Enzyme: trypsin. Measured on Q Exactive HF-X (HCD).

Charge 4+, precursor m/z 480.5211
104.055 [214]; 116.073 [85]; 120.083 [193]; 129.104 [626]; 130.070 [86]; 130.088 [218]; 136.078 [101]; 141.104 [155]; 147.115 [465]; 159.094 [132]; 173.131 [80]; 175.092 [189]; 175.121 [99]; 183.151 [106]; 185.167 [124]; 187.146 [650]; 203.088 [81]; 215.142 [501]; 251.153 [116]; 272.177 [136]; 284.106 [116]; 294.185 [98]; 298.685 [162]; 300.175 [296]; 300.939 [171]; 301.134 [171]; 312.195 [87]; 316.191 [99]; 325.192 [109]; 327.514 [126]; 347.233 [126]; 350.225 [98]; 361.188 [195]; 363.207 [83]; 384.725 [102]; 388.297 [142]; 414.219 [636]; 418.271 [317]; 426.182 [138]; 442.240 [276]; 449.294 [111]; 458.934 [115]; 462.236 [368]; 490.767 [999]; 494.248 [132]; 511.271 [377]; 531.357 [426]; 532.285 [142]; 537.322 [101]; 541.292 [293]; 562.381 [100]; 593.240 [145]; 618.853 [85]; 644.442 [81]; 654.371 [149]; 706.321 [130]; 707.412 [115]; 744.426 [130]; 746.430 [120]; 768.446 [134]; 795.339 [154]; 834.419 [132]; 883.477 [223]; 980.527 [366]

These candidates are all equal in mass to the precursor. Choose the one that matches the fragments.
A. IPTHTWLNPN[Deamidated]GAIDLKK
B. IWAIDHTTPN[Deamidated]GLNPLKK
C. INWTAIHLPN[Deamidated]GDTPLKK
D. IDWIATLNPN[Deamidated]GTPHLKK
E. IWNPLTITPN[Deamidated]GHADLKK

E, peptide IWNPLTITPN[Deamidated]GHADLKK. Totals of matched b and y ions: 3 for A, 3 for B, 3 for C, 2 for D and 13 for E.

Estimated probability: 99%
Fragment assignments: y1 = 147.115, y3 = 388.297, y7 = 768.446, y7²⁺ = 384.725, y8 = 883.477, y8²⁺ = 442.240, y9 = 980.527, y9²⁺ = 490.767, y9³⁺ = 327.514, y10²⁺ = 541.292, b2 = 300.175, b3 = 414.219, b4 = 511.271, y1-H2O = 129.104, y1-NH3 = 130.088, y10-H2O²⁺ = 532.285, y14-H2O²⁺ = 744.426, b4-NH3 = 494.248, a2 = 272.177, internal LT-CO = 187.146, internal LT = 215.142, internal PLT-H2O = 294.185, internal WN = 301.134, internal PLT = 312.195, internal TIT = 316.191, internal NPL = 325.192, internal PN[Deamidated]GHAD = 593.240, imm W = 159.094